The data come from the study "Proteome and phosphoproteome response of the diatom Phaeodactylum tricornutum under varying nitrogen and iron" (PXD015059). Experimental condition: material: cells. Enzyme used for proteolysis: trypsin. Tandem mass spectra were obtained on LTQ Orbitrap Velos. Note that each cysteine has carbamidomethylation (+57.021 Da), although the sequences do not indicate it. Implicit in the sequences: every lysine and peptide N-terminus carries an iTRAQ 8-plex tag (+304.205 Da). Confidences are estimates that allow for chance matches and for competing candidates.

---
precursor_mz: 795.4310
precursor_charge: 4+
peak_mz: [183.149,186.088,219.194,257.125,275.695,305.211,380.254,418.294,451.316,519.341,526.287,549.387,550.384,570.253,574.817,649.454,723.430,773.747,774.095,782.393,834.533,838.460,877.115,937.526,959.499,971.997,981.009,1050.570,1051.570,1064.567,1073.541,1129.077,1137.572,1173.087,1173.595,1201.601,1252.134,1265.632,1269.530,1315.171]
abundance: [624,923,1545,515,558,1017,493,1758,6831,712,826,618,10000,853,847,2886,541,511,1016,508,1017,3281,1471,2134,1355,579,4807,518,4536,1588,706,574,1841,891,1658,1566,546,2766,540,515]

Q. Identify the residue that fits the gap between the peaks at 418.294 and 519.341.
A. Peak-to-peak difference 101.047; matches threonine (T), residue mass 101.048.

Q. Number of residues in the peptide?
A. It contains 24 residues.

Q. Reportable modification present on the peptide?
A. Yes, the following: oxidation on M15.

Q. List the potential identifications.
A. ITGFDVNPISIQHSM[+15.9949]PSEAGQVVK
Est. probability: 0.99

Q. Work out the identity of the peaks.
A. 186.088 internal GQ; 257.125 internal AGQ; 275.695 y2++; 305.211 tag ion; 418.294 b1+; 451.316 y1+; 519.341 b2+; 550.384 y2+; 570.253 internal PSEAGQ; 649.454 y3+; 723.430 b4+; 834.533 y5+; 838.460 b5+; 937.526 b6+; 959.499 y15++; 971.997 b15-H2O++; 981.009 b15++; 1051.570 b7+; 1064.567 y17++; 1137.572 b18++; 1173.087 b19++; 1173.595 b19++ M+1; 1201.601 b20++; 1265.632 b21++; 1315.171 b22++

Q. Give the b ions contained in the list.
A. b1, b2, b4, b5, b6, b7, b15, b18, b19, b20, b21 and b22.